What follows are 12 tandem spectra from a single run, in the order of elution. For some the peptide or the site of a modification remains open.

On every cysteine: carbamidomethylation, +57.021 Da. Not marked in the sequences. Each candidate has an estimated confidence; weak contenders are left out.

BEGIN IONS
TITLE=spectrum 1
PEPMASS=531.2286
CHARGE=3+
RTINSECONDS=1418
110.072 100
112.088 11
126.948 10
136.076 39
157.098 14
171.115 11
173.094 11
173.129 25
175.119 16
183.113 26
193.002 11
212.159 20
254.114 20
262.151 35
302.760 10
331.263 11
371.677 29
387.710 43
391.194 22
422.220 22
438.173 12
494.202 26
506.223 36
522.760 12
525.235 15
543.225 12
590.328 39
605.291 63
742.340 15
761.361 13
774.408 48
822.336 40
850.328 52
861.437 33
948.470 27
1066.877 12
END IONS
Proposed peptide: [Formyl]-NRDEGSYHVDESR (fair)
Observed mass: 1590.664 Da
Annotated peaks: 110.072 H immonium | 112.088 R-NH3 immonium | 136.076 Y immonium | 175.119 y1 | 262.151 y2 | 371.677 y6++ | 391.194 y3 | 494.202 b8++ | 506.223 y4 | 525.235 y9++ | 543.225 b4 | 605.291 y5 | 742.340 y6 | 822.336 a7 | 850.328 b7

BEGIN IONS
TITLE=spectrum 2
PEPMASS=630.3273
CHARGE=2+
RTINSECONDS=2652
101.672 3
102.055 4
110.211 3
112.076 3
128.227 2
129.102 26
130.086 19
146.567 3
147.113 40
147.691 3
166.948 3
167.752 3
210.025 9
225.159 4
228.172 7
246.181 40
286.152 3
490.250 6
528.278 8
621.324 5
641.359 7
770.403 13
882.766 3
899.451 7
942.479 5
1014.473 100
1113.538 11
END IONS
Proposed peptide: [Formyl]-TRLELEEDVK (fair); alternatively T[Formyl]RLELEEDVK (speculative)
The site of the modification is ambiguous.
Observed mass: 1258.640 Da
Annotated peaks (first sequence): 102.055 a1 | 129.102 y1-H2O | 130.086 y1-NH3 | 147.113 y1 | 228.172 y2-H2O | 246.181 y2 | 286.152 b2 | 490.250 y4 | 528.278 b4 | 621.324 precursor-H2O++ | 641.359 b5 | 770.403 b6 | 899.451 b7 | 1014.473 b8 | 1113.538 b9

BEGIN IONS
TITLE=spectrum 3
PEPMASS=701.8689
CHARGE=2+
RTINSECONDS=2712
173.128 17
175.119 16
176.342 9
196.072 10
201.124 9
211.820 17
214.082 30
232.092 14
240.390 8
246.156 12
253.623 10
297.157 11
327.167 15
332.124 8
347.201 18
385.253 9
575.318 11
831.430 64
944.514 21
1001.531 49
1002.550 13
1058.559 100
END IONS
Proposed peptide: GSSLGGLQQT[Formyl]VTAR (fair); alternatively GSSLGGLQQTVT[Formyl]AR (speculative)
The site of the modification is ambiguous.
Observed mass: 1401.723 Da
Annotated peaks (first sequence): 173.128 int. SL-CO | 175.119 y1 | 201.124 int. SL | 214.082 b3-H2O | 232.092 b3 | 246.156 y2 | 327.167 b4-H2O | 347.201 y3 | 575.318 y5 | 831.430 y7 | 944.514 y8 | 1001.531 y9 | 1058.559 y10

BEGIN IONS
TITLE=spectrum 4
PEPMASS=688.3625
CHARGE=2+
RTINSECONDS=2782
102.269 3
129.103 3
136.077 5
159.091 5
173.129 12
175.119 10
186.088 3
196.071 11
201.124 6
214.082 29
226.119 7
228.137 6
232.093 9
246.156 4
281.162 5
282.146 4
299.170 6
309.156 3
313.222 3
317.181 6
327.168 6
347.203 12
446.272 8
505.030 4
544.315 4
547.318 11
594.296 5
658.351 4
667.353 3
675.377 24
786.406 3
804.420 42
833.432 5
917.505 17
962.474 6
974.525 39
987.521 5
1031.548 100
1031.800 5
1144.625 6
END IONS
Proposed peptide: GSSLGGLQ[Deamidated]QTVTAR (firm)
Precursor error: +0.1 ppm | Observed mass: 1374.710 Da | Order not fixed by the main ion series: G1-S3
Annotated peaks: 173.129 int. SL-CO | 175.119 y1 | 201.124 int. SL | 214.082 b3-H2O | 232.093 b3 | 246.156 y2 | 327.168 b4-H2O | 347.203 y3 | 446.272 y4 | 547.318 y5 | 658.351 y6-NH3 | 675.377 y6 | 786.406 y7-H2O | 804.420 y7 | 917.505 y8 | 974.525 y9 | 1031.548 y10 | 1144.625 y11

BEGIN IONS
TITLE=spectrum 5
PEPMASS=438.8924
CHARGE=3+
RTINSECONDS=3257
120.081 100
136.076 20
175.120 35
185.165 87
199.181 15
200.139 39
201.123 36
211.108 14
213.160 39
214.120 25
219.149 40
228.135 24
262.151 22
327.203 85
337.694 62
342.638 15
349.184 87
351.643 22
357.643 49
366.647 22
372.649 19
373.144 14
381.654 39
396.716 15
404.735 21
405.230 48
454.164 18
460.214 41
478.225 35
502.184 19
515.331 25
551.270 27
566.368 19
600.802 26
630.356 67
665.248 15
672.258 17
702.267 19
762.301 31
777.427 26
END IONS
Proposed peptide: LVNILPYESSR with an aluminium ion in place of three protons (+23.958 Da) (unlocalised) (good)
Observed mass: 1313.655 Da
Annotated peaks: 136.076 Y immonium | 175.120 y1 | 185.165 a2 | 213.160 b2 | 262.151 y2 | 327.203 b3 | 349.184 y3 | 372.649 y6-H2O++ | 373.144 y6-NH3++ | 381.654 y6++ | 502.184 y4 | 665.248 y5 | 762.301 y6

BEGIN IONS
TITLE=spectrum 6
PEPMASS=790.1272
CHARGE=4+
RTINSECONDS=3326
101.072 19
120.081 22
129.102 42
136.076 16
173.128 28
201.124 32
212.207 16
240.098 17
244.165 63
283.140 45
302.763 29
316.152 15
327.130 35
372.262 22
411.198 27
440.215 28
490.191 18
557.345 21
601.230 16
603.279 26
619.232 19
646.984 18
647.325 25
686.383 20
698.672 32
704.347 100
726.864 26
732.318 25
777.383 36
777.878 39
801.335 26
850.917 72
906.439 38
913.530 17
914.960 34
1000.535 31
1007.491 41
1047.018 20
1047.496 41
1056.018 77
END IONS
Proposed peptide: LSQE[Dehydrated]YESIDPGQQFTWEHSNLEANKPK (fair); alternatively LS[Dehydrated]QEYESIDPGQQFTWEHSNLEANKPK (speculative); alternatively LSQEYE[Dehydrated]SIDPGQQFTWEHSNLEANKPK (speculative)
The site of the modification is ambiguous.
Observed mass: 3156.480 Da
Annotated peaks (first sequence): 101.072 Q immonium | 120.081 F immonium | 129.102 y1-H2O | 136.076 Y immonium | 173.128 a2 | 201.124 b2 | 240.098 int. QE[Dehydrated] | 244.165 y2 | 283.140 int. PGQ | 316.152 int. SID | 327.130 int. SQE[Dehydrated] | 372.262 y3 | 411.198 int. PGQQ | 440.215 b4 | 490.191 int. SQE[Dehydrated]Y | 557.345 y5 | 603.279 b5 | 686.383 y6 | 704.347 y18+++ | 726.864 y12++ | 732.318 b6 | 777.383 y13++ | 801.335 b7-H2O | 850.917 y14++ | 906.439 y15-NH3++ | 914.960 y15++ | 1000.535 y9 | 1007.491 y17++ | 1047.018 y18-H2O++ | 1047.496 y18-NH3++ | 1056.018 y18++

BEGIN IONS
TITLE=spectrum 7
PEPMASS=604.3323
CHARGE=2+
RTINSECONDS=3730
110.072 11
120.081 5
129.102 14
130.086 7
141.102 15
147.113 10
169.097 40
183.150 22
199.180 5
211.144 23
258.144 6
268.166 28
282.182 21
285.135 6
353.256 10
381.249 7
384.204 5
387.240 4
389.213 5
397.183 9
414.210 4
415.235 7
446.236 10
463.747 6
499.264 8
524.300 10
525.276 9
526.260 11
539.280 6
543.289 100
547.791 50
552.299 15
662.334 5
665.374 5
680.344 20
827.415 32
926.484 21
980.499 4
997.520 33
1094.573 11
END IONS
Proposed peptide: LPAVFHPGNQK (firm)
Precursor error: -0.7 ppm | Observed mass: 1206.650 Da | Specificity: one end was not made by the enzyme | Order not fixed by the main ion series: N9-Q10
Annotated peaks: 110.072 H immonium | 120.081 F immonium | 129.102 y1-H2O | 130.086 y1-NH3 | 141.102 int. PA-CO | 147.113 y1 | 169.097 int. PA | 183.150 a2 | 211.144 b2 | 258.144 y2-NH3 | 268.166 int. PAV | 282.182 b3 | 285.135 int. FH | 353.256 a4 | 381.249 b4 | 384.204 int. VFH | 389.213 y3 | 397.183 int. PGNQ | 414.210 y7++ | 415.235 int. PAVF | 446.236 y4 | 463.747 y8++ | 499.264 y9++ | 526.260 y5-NH3 | 539.280 y10-NH3++ | 543.289 y5 | 547.791 y10++ | 665.374 b6 | 680.344 y6 | 827.415 y7 | 926.484 y8 | 980.499 y9-NH3 | 997.520 y9 | 1094.573 y10

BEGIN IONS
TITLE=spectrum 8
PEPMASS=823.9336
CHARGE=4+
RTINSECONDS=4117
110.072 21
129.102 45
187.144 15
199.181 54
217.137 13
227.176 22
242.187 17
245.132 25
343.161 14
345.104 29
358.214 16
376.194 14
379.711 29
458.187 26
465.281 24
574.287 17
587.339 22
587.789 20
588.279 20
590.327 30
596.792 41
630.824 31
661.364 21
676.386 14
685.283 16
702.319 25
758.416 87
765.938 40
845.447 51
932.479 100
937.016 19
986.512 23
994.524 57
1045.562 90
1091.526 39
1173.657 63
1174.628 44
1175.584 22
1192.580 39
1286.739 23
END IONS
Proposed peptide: IITHPNFN[Ammonia-loss]GNTLDNDIMLIKLSSPATLNSR (tentative); alternatively IITHPN[Ammonia-loss]FNGNTLDNDIMLIKLSSPATLNSR (speculative); alternatively IITHPNFNGN[Ammonia-loss]TLDNDIMLIKLSSPATLNSR (speculative)
The site of the modification is ambiguous.
Observed mass: 3291.705 Da
Annotated peaks (first sequence): 110.072 H immonium | 199.181 a2 | 217.137 int. IM-CO | 227.176 b2 | 242.187 int. IK | 245.132 int. IM | 343.161 int. LDN | 345.104 int. DND | 358.214 int. IML | 376.194 y3 | 379.711 y7++ | 458.187 int. LDND | 465.281 b4 | 587.339 y11++ | 587.789 b11-H2O++ | 588.279 b11-NH3++ | 590.327 y5 | 596.792 b11++ | 661.364 y6 | 758.416 y7 | 765.938 y14++ | 845.447 y8 | 932.479 y9 | 937.016 y17++ | 994.524 y18++ | 1045.562 y10 | 1091.526 b10 | 1173.657 y11 | 1192.580 b11 | 1286.739 y12

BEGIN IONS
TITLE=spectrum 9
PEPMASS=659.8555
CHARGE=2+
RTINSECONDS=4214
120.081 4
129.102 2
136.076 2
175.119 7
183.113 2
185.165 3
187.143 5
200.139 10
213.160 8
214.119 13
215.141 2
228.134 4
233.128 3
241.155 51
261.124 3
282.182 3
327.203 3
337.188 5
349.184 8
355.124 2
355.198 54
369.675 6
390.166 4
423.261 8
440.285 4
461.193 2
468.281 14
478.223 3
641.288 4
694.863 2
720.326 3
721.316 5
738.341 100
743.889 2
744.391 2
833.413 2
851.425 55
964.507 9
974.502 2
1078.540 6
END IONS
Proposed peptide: [Formyl]-LVNILPYESSR (good)
Precursor error: +2.7 ppm | Observed mass: 1317.696 Da | Order not fixed by the main ion series: L1-V2
Annotated peaks: 136.076 Y immonium | 175.119 y1 | 200.139 int. NI-CO | 213.160 a2 | 214.119 int. VN | 228.134 int. NI | 233.128 int. PY-CO | 241.155 b2 | 261.124 int. PY | 327.203 a3 | 337.188 b3-H2O | 349.184 y3 | 355.198 b3 | 369.675 y6++ | 390.166 int. PYE | 440.285 a4 | 468.281 b4 | 478.223 y4 | 641.288 y5 | 720.326 y6-H2O | 721.316 y6-NH3 | 738.341 y6 | 833.413 y7-H2O | 851.425 y7 | 964.507 y8

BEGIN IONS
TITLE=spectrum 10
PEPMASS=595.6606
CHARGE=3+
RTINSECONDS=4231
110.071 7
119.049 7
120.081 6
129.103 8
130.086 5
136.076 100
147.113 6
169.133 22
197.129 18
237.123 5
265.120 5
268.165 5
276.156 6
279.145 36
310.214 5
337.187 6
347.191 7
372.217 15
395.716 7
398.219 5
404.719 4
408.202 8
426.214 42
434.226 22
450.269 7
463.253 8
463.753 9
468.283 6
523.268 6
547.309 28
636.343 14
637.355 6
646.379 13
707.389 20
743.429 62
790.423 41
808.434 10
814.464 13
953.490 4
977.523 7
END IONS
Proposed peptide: [Formyl]-IHFPLATYAPVISAEK (good)
Precursor error: +5.1 ppm | Observed mass: 1783.960 Da | Order not fixed by the main ion series: I1-H2
Annotated peaks: 110.071 H immonium | 120.081 F immonium | 129.103 y1-H2O | 130.086 y1-NH3 | 136.076 Y immonium | 147.113 y1 | 169.133 int. PV-CO | 197.129 int. PV | 237.123 int. TY-CO | 265.120 int. TY | 268.165 int. APV | 276.156 y2 | 279.145 b2 | 310.214 int. PVI | 347.191 y3 | 372.217 y7++ | 395.716 b7-H2O++ | 398.219 a3 | 404.719 b7++ | 408.202 b3-H2O | 426.214 b3 | 434.226 y4 | 468.283 int. PVISA | 523.268 b4 | 547.309 y5 | 636.343 b5 | 646.379 y6 | 707.389 b6 | 743.429 y7 | 790.423 b7-H2O | 808.434 b7 | 814.464 y8 | 953.490 b8-H2O | 977.523 y9

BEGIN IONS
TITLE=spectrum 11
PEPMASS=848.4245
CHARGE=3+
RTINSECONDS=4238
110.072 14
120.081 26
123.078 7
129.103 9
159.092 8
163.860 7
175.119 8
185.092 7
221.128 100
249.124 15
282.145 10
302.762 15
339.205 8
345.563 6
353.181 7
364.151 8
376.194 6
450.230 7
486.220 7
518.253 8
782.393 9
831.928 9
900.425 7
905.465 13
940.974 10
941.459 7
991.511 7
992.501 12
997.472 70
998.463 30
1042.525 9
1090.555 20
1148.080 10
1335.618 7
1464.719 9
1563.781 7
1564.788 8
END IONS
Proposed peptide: TFDPTTAFVVED[Dehydrated]LKPNTEYAFR (tentative); alternatively TFDPTTAFVVE[Dehydrated]DLKPNTEYAFR (speculative)
The site of the modification is ambiguous.
Observed mass: 2542.252 Da
Annotated peaks (first sequence): 120.081 F immonium | 175.119 y1 | 221.128 a2 | 249.124 b2 | 339.205 int. D[Dehydrated]LK | 364.151 b3 | 376.194 y3-NH3 | 782.393 y13++ | 831.928 y14++ | 900.425 y7 | 905.465 y15++ | 940.974 y16++ | 991.511 y17++ | 997.472 y8 | 1090.555 y19++ | 1148.080 y20++ | 1464.719 y12 | 1563.781 y13 | 1564.788 y13 isotope

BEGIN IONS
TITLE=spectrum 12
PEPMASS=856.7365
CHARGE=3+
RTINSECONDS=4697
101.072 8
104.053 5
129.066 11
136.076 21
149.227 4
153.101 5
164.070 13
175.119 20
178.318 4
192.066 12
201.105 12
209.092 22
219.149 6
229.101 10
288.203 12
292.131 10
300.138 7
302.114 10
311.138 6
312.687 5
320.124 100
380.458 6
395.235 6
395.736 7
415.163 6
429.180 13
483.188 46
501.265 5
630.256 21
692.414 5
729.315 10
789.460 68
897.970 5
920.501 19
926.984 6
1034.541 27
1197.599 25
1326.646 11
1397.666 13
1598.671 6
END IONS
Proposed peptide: [Formyl]-YQYFVVDPMAEYNMPQYILR (good)
Precursor error: +0.5 ppm | Observed mass: 2567.188 Da | Order not fixed by the main ion series: V6-M9, Q16-I18
Annotated peaks: 101.072 Q immonium | 104.053 M immonium | 136.076 Y immonium | 164.070 a1 | 175.119 y1 | 192.066 b1 | 201.105 int. PM-CO | 229.101 int. PM | 288.203 y2 | 292.131 a2 | 300.138 int. PMA | 302.114 b2-H2O | 311.138 int. YF | 320.124 b2 | 395.235 y6++ | 415.163 int. DPMA | 429.180 int. PMAE | 483.188 b3 | 630.256 b4 | 692.414 y5 | 729.315 b5 | 789.460 y6 | 920.501 y7 | 1034.541 y8 | 1197.599 y9 | 1326.646 y10 | 1397.666 y11

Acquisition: The study covers Mus musculus and Rattus norvegicus. Conditions of this sample: genotype: T178B knockdown (shRNA); treatment: affinity purification with anti-PTPRS; method: Q Exactive HF-X, HCD top25. Proteins were cut into peptides with trypsin.